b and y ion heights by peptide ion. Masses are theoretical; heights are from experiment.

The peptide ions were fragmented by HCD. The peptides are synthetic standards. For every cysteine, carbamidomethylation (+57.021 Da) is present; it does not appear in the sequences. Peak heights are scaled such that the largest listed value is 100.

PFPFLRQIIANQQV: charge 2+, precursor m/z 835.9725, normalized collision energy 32
1426.817:100 [y12]
245.128:91 [b2]
1112.661:70 [b9]
1183.699:51 [b10]
999.577:43 [b8]
1297.742:42 [b11]
246.145:33 [y2]
1425.800:29 [b12]
1182.695:20 [y10]
591.851:16 [y10++]
713.912:16 [y12++]
713.404:15 [b12++]
1069.611:15 [y9]
886.493:14 [b7]
758.435:13 [b6]
374.203:12 [y3]
500.292:12 [b8++]
1329.764:9 [y11]
488.246:9 [y4]
556.834:9 [b9++]
559.283:8 [y5]
592.353:8 [b10++]
672.367:7 [y6]
649.374:6 [b11++]
489.250:6 [b4]
443.750:5 [b7++]
1573.885:5 [y13]
118.086:4 [y1]
777.433:4 [b13++]
342.181:4 [b3]
602.334:3 [b5]
665.385:3 [y11++]

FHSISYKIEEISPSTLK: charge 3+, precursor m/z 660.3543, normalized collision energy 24
847.964:100 [y15++]
285.135:67 [b2]
874.488:29 [y8]
1003.531:26 [y9]
632.361:23 [y6]
147.113:20 [y1]
747.906:17 [y13++]
860.433:15 [b15++]
804.448:15 [y14++]
745.445:14 [y7]
674.351:14 [b11++]
488.766:12 [b8++]
437.748:10 [y8++]
372.167:10 [b3]
545.329:7 [y5]
553.287:7 [b9++]
572.283:7 [b5]
622.858:6 [y11++]

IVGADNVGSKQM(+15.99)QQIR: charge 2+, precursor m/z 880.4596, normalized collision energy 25
774.383:100 [y14++]
1091.563:71 [y9]
652.841:55 [y11++]
823.918:31 [y15++]
819.414:27 [y6]
175.119:27 [y1]
710.354:26 [y12++]
669.357:21 [b7]
745.873:15 [y13++]
947.509:13 [y7]
691.356:12 [y5]
1190.631:12 [y10]
941.505:12 [b10]
213.160:12 [b2]
570.288:11 [b6]
288.203:11 [y2]
1034.541:11 [y8]
416.262:10 [y3]
456.245:10 [b5]
1547.760:8 [y14]
1304.674:8 [y11]
1585.800:7 [b15]
270.181:7 [b3]
544.320:6 [y4]
1069.564:5 [b11]
595.819:4 [y10++]
546.285:4 [y9++]
341.218:3 [b4]

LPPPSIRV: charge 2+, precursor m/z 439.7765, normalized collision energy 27
668.409:100 [y6]
383.235:58 [y7++]
334.708:32 [y6++]
211.144:21 [b2]
571.356:18 [y5]
765.462:4 [y7]
286.182:4 [y5++]
308.197:1 [b3]
474.303:1 [y4]
118.086:1 [y1]
492.282:1 [b5]
387.271:1 [y3]

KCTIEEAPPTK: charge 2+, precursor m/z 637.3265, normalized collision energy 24
442.266:100 [y4]
1145.551:98 [y10]
832.387:60 [b7]
985.520:57 [y9]
513.303:41 [y5]
289.133:29 [b2]
761.350:28 [b6]
771.388:27 [y7]
573.279:25 [y10++]
884.472:19 [y8]
345.213:15 [y3]
642.346:14 [y6]
1127.540:12 [b10]
632.307:11 [b5]
929.440:10 [b8]
147.113:10 [y1]
503.265:9 [b4]
390.181:6 [b3]
465.223:6 [b8++]
564.274:5 [b10++]
248.160:3 [y2]
416.697:3 [b7++]
1026.492:1 [b9]

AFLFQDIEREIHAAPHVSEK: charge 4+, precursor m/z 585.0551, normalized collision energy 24
707.036:100 [y18+++]
669.341:53 [y17+++]
219.113:19 [b2]
620.318:12 [y16+++]
756.059:7 [y19+++]
332.197:5 [b3]
696.367:3 [y6]
577.632:3 [y15+++]
488.254:2 [y9++]
838.442:2 [y8]
767.405:2 [y7]
544.796:2 [y10++]
865.945:2 [y15++]
929.974:2 [y16++]
147.113:1 [y1]
539.290:1 [y14+++]
687.368:1 [y12++]
975.501:1 [y9]
1031.529:1 [b18++]
363.187:1 [y3]
348.687:1 [y6++]
580.302:1 [b15+++]
751.889:1 [y13++]
750.386:1 [b12++]
462.256:1 [y4]
659.011:1 [b17+++]
625.988:1 [b16+++]
1003.508:1 [y17++]
785.904:1 [b13++]
384.206:1 [y7++]
458.581:1 [y12+++]
808.431:1 [y14++]
1249.621:1 [b10]
363.533:1 [y10+++]
419.725:1 [y8++]

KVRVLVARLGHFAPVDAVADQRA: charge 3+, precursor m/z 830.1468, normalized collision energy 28
1058.113:100 [b20++]
374.215:97 [y3]
880.028:46 [b16++]
730.384:22 [y7]
1041.532:9 [y10]
724.454:6 [b13++]
915.547:4 [b17++]
1053.084:4 [y20++]
384.272:4 [b3]
1003.550:3 [y19++]
965.081:3 [b18++]
1000.599:3 [b19++]
461.819:3 [b8++]
1112.569:3 [y11]
822.515:3 [b15++]
659.347:3 [y6]
615.401:2 [b11++]
845.411:2 [y8]
688.935:2 [b12++]

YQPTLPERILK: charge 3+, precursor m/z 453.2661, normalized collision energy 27
533.835:100 [y9++]
755.477:46 [y6]
292.129:24 [b2]
868.561:14 [y7]
969.609:8 [y8]
434.784:7 [y7++]
378.242:5 [y6++]
147.113:4 [y1]
485.308:4 [y8++]
658.425:2 [y5]
187.144:1 [y3++]
260.197:1 [y2]
529.382:1 [y4]